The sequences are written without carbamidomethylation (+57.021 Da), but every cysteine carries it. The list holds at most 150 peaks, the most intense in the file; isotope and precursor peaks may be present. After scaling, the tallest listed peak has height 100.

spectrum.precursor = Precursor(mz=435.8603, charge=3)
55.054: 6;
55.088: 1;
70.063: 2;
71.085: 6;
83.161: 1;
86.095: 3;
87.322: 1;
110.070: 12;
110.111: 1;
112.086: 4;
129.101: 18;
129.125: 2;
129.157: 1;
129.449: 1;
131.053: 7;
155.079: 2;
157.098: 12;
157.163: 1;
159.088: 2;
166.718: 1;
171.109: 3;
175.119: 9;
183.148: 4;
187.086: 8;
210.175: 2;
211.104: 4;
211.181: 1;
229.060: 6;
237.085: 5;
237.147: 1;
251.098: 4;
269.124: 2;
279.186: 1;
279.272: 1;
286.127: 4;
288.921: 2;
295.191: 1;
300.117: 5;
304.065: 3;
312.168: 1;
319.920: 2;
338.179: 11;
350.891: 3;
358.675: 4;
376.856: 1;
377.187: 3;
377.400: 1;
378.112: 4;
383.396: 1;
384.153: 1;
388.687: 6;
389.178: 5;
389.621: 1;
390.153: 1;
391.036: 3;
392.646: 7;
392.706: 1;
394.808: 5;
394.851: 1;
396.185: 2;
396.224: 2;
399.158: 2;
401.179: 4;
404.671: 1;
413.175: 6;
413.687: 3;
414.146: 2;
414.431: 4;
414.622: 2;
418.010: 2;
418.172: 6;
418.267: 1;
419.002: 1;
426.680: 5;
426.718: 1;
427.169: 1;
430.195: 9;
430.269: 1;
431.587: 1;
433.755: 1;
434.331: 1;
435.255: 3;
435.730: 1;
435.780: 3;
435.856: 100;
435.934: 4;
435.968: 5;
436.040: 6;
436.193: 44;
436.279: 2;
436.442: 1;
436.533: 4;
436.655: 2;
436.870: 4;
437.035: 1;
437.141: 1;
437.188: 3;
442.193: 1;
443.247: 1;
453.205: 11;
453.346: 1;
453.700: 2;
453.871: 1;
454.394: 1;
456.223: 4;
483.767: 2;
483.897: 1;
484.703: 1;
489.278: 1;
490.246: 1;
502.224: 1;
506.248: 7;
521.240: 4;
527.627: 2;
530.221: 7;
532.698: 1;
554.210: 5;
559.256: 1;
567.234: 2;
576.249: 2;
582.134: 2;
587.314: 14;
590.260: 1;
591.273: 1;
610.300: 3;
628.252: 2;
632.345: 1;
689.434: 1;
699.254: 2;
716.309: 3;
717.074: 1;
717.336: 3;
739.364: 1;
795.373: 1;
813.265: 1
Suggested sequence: REDEWHDYR
Probability: 99%
Alternative assignments: none
Elemental formula: C56H76N18O19
Calculated mass: 1304.5534 Da
Mass error: +4.3 ppm
Bonds covered: 6 of 8
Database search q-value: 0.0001
Protein's organism: Haloferax mediterranei
Neutral mass: 1304.559 Da
Order not shown by the fragments: R1-D3
Fragment annotation: 435.856 is precursor+++, 110.070 is imm. H, 338.179 is y2, 453.205 is y3, 175.119 is y1, 530.221 is b4, 418.172 is b6-H2O++, 401.179 is b3, 112.086 is imm. R-NH3, 716.309 is b5, 269.124 is b2-NH3, 484.703 is b7++, 590.260 is y4, 384.153 is b3-NH3, 502.224 is a4

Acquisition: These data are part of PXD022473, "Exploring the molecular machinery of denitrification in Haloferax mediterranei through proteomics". The sample analysed here came from Haloferax mediterranei ATCC 33500. Experimental condition: strain: R-4 (ATCC 33500); material: membrane fraction (detergent micelles); genotype: wild type; treatment: anaerobic with 50 mM nitrate (denitrifying); time: 6 days anaerobic incubation; medium: 20% salt water with 0.5% yeast extract; extract: Triton X-100 solubilised membrane proteins; method: reversed-phase peptide LC, positive ESI QTOF, Auto MS/MS. Digested with trypsin. The technique used to fragment the peptides was CID.